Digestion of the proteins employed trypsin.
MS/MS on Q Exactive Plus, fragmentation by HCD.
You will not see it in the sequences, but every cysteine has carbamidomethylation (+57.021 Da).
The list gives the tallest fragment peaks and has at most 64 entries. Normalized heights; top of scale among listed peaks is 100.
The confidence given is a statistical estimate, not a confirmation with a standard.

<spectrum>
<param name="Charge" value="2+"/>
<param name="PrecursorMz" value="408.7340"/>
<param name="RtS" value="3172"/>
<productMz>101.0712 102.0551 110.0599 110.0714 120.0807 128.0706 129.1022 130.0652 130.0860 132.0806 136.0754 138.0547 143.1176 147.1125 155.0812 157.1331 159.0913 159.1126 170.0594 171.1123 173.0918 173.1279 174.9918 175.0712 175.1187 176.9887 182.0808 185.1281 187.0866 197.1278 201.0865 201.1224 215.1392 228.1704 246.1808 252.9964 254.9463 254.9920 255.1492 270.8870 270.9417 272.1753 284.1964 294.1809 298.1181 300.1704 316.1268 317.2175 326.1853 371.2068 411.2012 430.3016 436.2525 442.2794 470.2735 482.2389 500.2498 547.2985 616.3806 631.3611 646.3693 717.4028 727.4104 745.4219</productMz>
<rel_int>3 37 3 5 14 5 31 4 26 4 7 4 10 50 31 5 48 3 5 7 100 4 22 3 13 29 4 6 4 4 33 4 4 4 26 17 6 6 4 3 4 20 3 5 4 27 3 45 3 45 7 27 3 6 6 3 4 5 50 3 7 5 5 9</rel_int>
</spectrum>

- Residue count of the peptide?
  7 residues long.

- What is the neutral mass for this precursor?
  By the relation M = (m/z − 1.00728) × 2, M is 815.453 Da.

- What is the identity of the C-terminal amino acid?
  Residue: lysine (K).

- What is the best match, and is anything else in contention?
  * AEWLAVK, 0.99

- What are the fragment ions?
  immonium E 102.06, y1-H2O 129.10, y1-NH3 130.09, AV-CO internal 143.12, y1 147.11, LA-CO internal 157.13, immonium W 159.09, AV internal 171.11, a2 173.09, LA internal 185.13, b2 201.09, y2-H2O 228.17, y2 246.18, WL-CO internal 272.18, LAV internal 284.20, EW-H2O internal 298.12, WL internal 300.17, EW internal 316.13, y3 317.22, WLA internal 371.21, y4 430.30, WLAV internal 470.27, b4-H2O 482.24, b4 500.25, y5 616.38, y6-H2O 727.41, y6 745.42

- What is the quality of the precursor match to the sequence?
  Calc. m/z 408.7343, error -0.8 ppm.